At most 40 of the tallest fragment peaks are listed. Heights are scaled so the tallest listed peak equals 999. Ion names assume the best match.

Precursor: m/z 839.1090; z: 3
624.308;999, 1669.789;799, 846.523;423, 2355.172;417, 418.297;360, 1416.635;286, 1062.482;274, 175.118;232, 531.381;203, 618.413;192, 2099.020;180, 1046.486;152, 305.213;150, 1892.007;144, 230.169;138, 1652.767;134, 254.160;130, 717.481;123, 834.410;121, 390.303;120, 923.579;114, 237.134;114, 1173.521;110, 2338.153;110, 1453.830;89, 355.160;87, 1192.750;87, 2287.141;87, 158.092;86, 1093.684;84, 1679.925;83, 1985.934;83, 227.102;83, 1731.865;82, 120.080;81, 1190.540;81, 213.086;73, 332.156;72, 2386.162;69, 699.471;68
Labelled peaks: F immonium (120.080); y1-NH3 (158.092); y1 (175.118); internal-PD (213.086); internal-EP (227.102); internal-PR (254.160); tag ion (305.213); y3-NH3 (332.156); internal-PEQ (355.160); a1 (390.303); b1 (418.297); b2 (531.381); b3 (618.413); y5 (624.308); b4-H2O (699.471); b4 (717.481); b5 (846.523); y9 (1062.482); y10-NH3 (1173.521); y10 (1190.540); y12 (1416.635); b10 (1453.830); y14-NH3 (1652.767); y14 (1669.789); b12 (1679.925); b14 (1892.007)
First choice: [TMTpro]-LISVEPRPEQPEPDFQSSR - 0.99
Mods: a TMTpro tag on the N-terminus
Molecular formula: C104[13C]7H176N28[15N]2O36
Theoretical neutral mass: 2514.3039 Da
Explained intensity: 75%
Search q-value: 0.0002
Species: Mus musculus
Residues the ladder does not order: P6-R7, P8-E9, P11-E12, P13-D14, F15-S18

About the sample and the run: Organism: Mus musculus. Recorded for this sample: strain: C57BL/6J; genotype: wild type; mixed in run: ages 6, 15, 24 and 30 months. Digestion enzyme: trypsin. Run on Orbitrap Fusion Lumos.